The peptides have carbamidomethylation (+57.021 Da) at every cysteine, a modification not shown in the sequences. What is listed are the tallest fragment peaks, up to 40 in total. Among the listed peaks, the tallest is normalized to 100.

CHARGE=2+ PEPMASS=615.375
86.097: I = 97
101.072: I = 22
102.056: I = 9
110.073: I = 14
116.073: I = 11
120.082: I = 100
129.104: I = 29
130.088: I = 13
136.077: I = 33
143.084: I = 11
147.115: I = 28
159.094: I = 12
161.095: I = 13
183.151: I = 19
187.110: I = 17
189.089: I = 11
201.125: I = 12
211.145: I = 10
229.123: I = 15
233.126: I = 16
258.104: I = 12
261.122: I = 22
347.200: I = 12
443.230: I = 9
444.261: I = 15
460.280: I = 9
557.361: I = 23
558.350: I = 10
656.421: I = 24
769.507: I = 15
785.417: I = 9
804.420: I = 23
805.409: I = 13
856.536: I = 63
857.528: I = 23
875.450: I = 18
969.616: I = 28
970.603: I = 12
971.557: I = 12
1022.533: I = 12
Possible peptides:
- YPISLVLAPTR (99%)
Intensity explained: 45%; Bonds covered: 6 of 10; Neutral mass: 1228.735 Da
Ion assignments:
Imm-L/I: 86.097
Imm-Y: 136.077
internal PI-CO: 183.151
internal IS: 201.125
internal PI: 211.145
a2: 233.126
b2: 261.122
b4-H2O: 443.230
y4: 444.261
y6: 656.421
y7: 769.507
y8: 856.536
b8: 857.528
y9: 969.616

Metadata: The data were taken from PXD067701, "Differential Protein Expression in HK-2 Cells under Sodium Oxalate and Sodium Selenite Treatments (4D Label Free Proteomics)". Source species: Homo sapiens. Sample conditions: strain: HK-2; material: cells; treatment: sodium oxalate. The proteins had been digested by trypsin. The spectra come from Q Exactive, and fragmentation was by HCD.